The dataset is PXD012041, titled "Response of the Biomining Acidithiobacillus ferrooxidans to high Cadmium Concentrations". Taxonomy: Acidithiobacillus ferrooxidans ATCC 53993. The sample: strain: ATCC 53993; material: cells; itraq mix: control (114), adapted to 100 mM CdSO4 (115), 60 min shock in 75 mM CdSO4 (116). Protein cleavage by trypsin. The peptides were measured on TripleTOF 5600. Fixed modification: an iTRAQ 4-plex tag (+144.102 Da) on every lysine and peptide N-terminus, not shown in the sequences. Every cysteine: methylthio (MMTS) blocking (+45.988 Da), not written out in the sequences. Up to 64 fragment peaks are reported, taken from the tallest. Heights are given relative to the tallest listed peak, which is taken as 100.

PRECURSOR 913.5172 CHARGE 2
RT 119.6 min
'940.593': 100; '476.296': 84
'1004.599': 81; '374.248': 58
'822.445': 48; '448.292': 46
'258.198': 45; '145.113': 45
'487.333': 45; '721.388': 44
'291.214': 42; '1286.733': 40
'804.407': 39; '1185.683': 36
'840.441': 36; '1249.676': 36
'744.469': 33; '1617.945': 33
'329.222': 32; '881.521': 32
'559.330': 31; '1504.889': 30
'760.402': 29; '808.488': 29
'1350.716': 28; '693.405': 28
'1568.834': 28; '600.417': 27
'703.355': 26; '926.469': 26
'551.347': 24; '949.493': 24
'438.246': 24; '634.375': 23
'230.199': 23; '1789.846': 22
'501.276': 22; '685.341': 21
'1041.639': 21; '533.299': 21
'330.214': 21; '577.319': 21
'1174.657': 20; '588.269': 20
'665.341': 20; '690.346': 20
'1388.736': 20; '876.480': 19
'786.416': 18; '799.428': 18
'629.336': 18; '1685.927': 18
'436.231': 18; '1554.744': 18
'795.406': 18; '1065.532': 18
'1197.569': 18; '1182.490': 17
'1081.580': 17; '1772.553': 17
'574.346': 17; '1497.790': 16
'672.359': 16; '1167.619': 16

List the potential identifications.
1. IAFTGSTPVGSLIM[+15.9949]K: 0.99

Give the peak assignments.
230.199 a1, 258.198 b1, 291.214 y1, 329.222 b2, 374.248 y2-CH4SO, 438.246 y2, 448.292 a3, 476.296 b3, 487.333 y3-CH4SO, 559.330 b4-H2O, 600.417 y4-CH4SO, 634.375 b5, 693.405 a6, 721.388 b6, 744.469 y6-CH4SO, 822.445 b7, 881.521 p-CH4SO 2+, 940.593 y8-CH4SO, 1004.599 y8, 1041.639 y9-CH4SO, 1174.657 y10-H2O, 1185.683 y11-CH4SO, 1249.676 y11, 1286.733 y12-CH4SO, 1350.716 y12, 1497.790 y13, 1568.834 y14

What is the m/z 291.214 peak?
The ion at m/z 291.214 is y1, corresponding to the last residue (K), charge 1+.

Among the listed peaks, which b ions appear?
b1, b2, b3, b5, b6 and b7.